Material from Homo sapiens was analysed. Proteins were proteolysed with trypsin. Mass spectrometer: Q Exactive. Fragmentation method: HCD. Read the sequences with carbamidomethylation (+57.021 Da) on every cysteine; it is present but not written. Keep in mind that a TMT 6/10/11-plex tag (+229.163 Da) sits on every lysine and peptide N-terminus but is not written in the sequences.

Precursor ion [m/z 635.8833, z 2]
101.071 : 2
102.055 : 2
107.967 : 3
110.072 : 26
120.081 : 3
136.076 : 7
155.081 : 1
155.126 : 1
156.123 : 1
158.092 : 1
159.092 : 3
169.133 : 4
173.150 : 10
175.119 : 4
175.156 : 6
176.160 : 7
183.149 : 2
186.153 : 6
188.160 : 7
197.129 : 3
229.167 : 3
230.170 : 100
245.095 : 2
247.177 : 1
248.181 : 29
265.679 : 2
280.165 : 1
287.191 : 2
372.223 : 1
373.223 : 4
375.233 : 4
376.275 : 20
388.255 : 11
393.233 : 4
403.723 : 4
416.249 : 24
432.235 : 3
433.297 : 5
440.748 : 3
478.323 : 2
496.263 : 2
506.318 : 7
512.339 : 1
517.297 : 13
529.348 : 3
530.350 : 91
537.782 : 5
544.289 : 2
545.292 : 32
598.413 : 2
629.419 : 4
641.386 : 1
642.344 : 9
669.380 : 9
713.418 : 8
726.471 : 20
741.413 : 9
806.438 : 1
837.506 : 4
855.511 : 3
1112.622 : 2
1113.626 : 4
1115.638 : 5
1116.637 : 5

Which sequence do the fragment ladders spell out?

Precursor m/z 635.8833, charge 2+, neutral mass 1269.752 Da.

The y ions, taken from the C-terminus, build up from water plus a proton (19.018):
y1 376.275: +357.257 = K(+229.16)
y2 433.297: +57.022 = G
y3 530.350: +97.053 = P
y4 629.419: +99.069 = V
y5 726.471: +97.052 = P
y6 855.511: +129.040 = E
Step from the last y ion to MH+: 415.25 = W with the terminal +229.16

Reading the b ions from the N-terminus, with a proton (1.007) as the start:
b1 416.249: +415.242 = W with the terminal +229.16
b2 545.292: +129.043 = E
b3 642.344: +97.052 = P
b4 741.413: +99.069 = V
How far from the last b ion to MH+ minus water? 511.34 = a gap, not read here

WEPVPGK is the matched peptide, and its calculated mass is 1269.749 Da.

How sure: 99%
Fragment annotation: cleaved tag = 230.17, y3 = 530.35, b2 = 545.29, b1 = 416.25, y5 = 726.47, y1 = 376.28, a2 = 517.30, a1 = 388.26, b3 = 642.34, b4 = 741.41, a4 = 713.42, y2 = 433.30, PV-CO internal = 169.13, y6-H2O = 837.51, y4 = 629.42, y6 = 855.51, PV internal = 197.13, imm W = 159.09, imm E = 102.06, y3-H2O = 512.34, PG internal = 155.08